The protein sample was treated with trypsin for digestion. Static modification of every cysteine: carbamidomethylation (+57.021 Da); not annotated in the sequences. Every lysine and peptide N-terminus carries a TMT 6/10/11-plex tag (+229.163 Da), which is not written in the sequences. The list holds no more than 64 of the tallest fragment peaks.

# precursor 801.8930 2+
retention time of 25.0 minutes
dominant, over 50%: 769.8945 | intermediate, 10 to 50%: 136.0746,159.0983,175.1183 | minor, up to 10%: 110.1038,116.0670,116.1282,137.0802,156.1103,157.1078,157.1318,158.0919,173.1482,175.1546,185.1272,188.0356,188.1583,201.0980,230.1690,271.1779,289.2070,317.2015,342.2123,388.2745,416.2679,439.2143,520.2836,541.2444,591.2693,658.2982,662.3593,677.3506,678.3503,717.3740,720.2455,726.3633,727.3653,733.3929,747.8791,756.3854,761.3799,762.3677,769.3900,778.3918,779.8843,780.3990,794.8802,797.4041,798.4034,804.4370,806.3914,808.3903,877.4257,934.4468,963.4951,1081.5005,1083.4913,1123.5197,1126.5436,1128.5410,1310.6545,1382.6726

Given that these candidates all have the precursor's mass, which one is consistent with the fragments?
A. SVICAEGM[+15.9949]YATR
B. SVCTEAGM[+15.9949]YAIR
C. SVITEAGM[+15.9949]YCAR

Select B (SVCTEAGM[+15.9949]YAIR). Matching b and y ions: 3 for A, 10 for B and 3 for C.

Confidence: almost certain
Annotation: 136.0746 (Imm-Y) | 157.1078 (y1-H2O) | 158.0919 (y1-NH3) | 175.1183 (y1) | 230.1690 (intact tag) | 271.1779 (y2-NH3) | 289.2070 (a1) | 317.2015 (b1) | 342.2123 (y3-NH3) | 388.2745 (a2) | 416.2679 (b2) | 662.3593 (y6-CH4SO) | 677.3506 (b4) | 726.3633 (y6) | 733.3929 (y7-CH4SO) | 769.8945 (parent-CH4SO²⁺) | 778.3918 (a5) | 797.4041 (y7) | 806.3914 (b5) | 877.4257 (b6) | 934.4468 (b7) | 1081.5005 (b8) | 1123.5197 (y10-CH4SO)